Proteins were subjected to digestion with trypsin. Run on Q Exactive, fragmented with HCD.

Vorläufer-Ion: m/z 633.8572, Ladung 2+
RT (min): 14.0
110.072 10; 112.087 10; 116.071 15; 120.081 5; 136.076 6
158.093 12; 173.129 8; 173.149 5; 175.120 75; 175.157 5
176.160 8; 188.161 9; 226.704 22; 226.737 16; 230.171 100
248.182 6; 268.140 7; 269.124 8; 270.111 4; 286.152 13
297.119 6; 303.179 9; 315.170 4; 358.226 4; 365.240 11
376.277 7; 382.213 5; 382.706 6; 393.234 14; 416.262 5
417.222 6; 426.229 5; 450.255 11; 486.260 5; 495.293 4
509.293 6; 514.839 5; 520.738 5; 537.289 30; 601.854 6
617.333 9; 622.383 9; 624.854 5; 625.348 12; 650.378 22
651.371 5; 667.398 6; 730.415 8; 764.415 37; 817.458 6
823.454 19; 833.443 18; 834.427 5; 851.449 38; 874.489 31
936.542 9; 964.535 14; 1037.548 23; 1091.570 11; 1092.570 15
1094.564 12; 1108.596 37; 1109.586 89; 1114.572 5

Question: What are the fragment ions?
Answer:
ion	m/z
y1	175.120
y2	303.179
y3	416.262
y5	617.333
y6	730.415
y7	817.458
y8	874.489
b1	393.234
b2	450.255
b3	537.289
b4	650.378
b5	764.415
b6	851.449
b7	964.535
y1-NH3	158.093
y2-NH3	286.152
y4-NH3	486.260
b6-H2O	833.443
b6-NH3	834.427
a1	365.240
a3	509.293
a4	622.383
a6	823.454
a7	936.542
precursor-H2O^2	624.854
precursor-NH3^2	625.348
int(SLN)	315.170
immonium R-NH3	112.087
immonium Y	136.076
tag ion	230.171
b4 iso1	651.371

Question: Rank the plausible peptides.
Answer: {"(+229.16)-YGSLNSLQR": 0.99}

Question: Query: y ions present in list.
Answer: y1, y2, y3, y5, y6, y7 and y8.

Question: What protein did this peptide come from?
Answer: Chaperone protein ClpB3, chloroplastic (CLPB3, Q9LF37), residues 579 to 587 (other genes whose proteins hold it: 1).